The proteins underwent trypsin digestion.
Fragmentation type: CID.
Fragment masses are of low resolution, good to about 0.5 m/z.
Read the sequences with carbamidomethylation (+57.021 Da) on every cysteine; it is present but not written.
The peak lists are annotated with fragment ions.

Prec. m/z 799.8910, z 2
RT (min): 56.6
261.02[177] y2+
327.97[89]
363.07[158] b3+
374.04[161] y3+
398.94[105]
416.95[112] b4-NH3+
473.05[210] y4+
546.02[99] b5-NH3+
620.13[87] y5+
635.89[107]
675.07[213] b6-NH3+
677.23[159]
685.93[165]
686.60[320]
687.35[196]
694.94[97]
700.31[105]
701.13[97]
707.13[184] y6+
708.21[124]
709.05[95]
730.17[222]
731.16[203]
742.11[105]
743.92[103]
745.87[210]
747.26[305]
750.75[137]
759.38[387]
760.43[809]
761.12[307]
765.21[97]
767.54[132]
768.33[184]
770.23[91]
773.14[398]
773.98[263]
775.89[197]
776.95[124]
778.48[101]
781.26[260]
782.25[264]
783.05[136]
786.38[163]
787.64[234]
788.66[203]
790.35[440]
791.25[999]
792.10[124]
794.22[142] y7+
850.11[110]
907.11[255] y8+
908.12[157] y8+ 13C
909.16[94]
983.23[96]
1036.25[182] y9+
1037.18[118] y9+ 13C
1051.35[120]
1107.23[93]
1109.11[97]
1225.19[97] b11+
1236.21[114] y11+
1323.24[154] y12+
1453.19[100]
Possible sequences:
1) QFSAEEISSM[+15.9949]VLNK (prob. 99%)
Calculated mass: 1597.7658 Da | Matched intensity: 21% | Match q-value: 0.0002 | Order not fixed by the main ion series: Q1-F2, A4-E5, N13-K14